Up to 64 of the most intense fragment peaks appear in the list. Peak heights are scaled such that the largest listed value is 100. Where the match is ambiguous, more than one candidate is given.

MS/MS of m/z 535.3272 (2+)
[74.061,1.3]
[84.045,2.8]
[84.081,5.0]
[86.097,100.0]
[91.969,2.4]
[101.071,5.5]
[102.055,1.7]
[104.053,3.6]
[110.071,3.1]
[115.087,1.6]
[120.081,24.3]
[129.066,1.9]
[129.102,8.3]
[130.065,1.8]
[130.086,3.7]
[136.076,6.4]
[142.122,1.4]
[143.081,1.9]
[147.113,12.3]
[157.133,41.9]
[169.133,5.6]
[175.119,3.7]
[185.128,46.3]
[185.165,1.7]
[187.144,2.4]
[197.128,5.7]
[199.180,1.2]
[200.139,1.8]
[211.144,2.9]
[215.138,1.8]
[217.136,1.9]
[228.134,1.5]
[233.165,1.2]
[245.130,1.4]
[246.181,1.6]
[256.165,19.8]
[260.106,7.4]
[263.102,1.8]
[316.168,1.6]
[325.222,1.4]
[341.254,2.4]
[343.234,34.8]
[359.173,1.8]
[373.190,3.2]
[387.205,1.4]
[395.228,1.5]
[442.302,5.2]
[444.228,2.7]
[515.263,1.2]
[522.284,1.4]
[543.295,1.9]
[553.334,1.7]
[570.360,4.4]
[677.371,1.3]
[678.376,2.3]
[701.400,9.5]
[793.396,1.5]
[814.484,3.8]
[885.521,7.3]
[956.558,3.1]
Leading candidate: IAALMQVPVK, probability 50%; alternatively LAALMQVPVK, probability 50%
These differ only by I and L, which have the same mass.
Fragment matches (best match): 147.11 is y1; 246.18 is y2; 343.23 is y3; 442.30 is y4; 570.36 is y5; 701.40 is y6; 814.48 is y7; 885.52 is y8; 956.56 is y9; 185.13 is b2; 256.17 is b3; 129.10 is y1-H2O; 130.09 is y1-NH3; 325.22 is y3-H2O; 553.33 is y5-NH3; 157.13 is a2; 115.09 is internal-AA-CO; 143.08 is internal-AA; 169.13 is internal-VP-CO; 197.13 is internal-VP; 200.14 is internal-QV-CO; 217.14 is internal-LM-CO; 228.13 is internal-QV; 245.13 is internal-LM; 260.11 is internal-MQ; 316.17 is internal-ALM; 359.17 is internal-MQV; 373.19 is internal-LMQ; 387.21 is internal-AALM; 444.23 is internal-ALMQ; 84.05 is Q-NH3 immonium; 84.08 is K-NH3 immonium; 86.10 is L/I immonium; 101.07 is Q immonium; 104.05 is M immonium

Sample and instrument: Digestion of the proteins employed trypsin. Acquisition: HCD on Q Exactive.